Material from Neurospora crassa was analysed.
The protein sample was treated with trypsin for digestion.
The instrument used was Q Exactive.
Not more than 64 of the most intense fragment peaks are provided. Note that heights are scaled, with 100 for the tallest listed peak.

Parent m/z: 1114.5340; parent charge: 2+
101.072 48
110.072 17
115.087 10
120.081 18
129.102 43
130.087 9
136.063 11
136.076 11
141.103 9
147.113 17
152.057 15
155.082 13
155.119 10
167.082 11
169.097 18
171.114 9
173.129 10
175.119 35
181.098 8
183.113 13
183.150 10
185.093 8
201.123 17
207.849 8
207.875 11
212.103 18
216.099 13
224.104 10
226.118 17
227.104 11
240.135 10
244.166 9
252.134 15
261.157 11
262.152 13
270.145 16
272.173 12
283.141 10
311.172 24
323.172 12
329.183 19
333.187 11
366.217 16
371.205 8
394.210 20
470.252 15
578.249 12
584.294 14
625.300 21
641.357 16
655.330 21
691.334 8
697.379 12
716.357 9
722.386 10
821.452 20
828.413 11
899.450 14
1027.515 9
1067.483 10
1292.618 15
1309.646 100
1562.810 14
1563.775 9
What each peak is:
175.12  y1 +R
262.15  y2 +S
333.19  y3 +A
470.25  y4 +H
584.29  y5 +N
697.38  y6 +L
828.41  y7 +M
899.45  y8 +A
1027.52  y9 +Q
1309.65  y12 +PNA
655.33  y12^2
1562.81  y15 +PGV
201.12  b2 +LS
329.18  b3 +Q
1292.62  y12-NH3
183.11  b2-H2O
311.17  b3-H2O
722.39  b8-H3PO4
821.45  b9-H3PO4
173.13  a2
155.08  internal-PG
171.11  internal-VA
212.10  internal-PN
216.10  internal-SQ
283.14  internal-PNA
101.07  immonium Q
110.07  immonium H
Proposed sequence: LSQVAS[+79.9663]PGVPNAQAMLNHASR (prob. 98%)
Mods: phosphorylation on S6; Formula: C90H151N30O32PS; Matched intensity: 52%; Cleavages seen: 13 of 20; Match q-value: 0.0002; Protein: Transcriptional activator HAP2 (NCU03033, Q7SGY4); Residues: 142-162; Protein's organism: Neurospora crassa; Neutral mass: 2227.053 Da